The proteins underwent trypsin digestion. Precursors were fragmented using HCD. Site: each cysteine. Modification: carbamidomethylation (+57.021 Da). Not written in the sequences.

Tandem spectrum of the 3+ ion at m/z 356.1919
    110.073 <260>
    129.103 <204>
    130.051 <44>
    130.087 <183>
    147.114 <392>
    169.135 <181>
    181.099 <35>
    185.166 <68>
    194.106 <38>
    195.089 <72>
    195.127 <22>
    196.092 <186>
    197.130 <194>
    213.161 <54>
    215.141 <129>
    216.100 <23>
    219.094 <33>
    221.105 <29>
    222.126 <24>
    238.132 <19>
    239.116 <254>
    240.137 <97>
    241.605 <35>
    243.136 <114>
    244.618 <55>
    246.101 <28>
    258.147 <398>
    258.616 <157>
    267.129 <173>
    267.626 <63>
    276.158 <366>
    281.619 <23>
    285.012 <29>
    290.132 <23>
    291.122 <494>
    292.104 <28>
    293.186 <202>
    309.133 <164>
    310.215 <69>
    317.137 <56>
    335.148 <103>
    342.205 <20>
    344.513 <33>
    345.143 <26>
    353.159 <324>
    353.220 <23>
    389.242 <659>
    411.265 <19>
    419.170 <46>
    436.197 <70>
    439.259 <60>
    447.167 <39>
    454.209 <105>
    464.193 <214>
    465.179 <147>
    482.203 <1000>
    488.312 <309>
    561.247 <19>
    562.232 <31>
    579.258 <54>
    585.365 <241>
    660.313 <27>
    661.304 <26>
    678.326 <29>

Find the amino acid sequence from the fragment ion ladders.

From precursor m/z 356.1919 and charge 3+, the neutral mass comes to 1065.554 Da.

y series | from C-terminus | start H2O + H+ (19.018):
y1 147.114: +128.096 = K
y2 276.158: +129.044 = E
y3 389.242: +113.084 = L/I
y4 488.312: +99.070 = V
y5 585.365: +97.053 = P
Intact peptide (MH+) less the final y ion: 481.20 = an open gap

b series from the N-terminal end, starting value H+ (1.007):
b2 239.116: +238.109 = a gap consistent with H + T
b3 353.159: +114.043 = N
b4 482.203: +129.044 = E
b5 579.258: +97.055 = P
b6 678.326: +99.068 = V
Beyond the last b ion, up to the whole peptide (MH+, less water): 370.22 = an open gap

Partial sequence: [238.109]NEPVLEK. Mass does not tell L from I, so L stands for either.

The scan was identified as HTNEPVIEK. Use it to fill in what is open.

238.109 = HT (calculated 238.107)
Calculated mass 1065.545 Da; observed 1065.554 Da.

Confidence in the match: 0.99
Peak annotations: 147.114 y1, 276.158 y2, 389.242 y3, 195.127 y3++, 488.312 y4, 585.365 y5, 293.186 y5++, 239.116 b2, 353.159 b3, 482.203 b4, 241.605 b4++, 579.258 b5, 290.132 b5++, 678.326 b6, 129.103 y1-H2O, 130.087 y1-NH3, 258.147 y2-H2O, 221.105 b2-H2O, 335.148 b3-H2O, 464.193 b4-H2O, 465.179 b4-NH3, 561.247 b5-H2O, 562.232 b5-NH3, 281.619 b5-NH3++, 660.313 b6-H2O, 661.304 b6-NH3, 454.209 a4, 169.135 int PV-CO, 185.166 int VI-CO, 197.130 int PV, 213.161 int VI, 215.141 int IE-CO, 216.100 int TN, 243.136 int IE, 310.215 int PVI, 342.205 int VIE, 345.143 int TNE, 439.259 int EPVI, 110.073 H immonium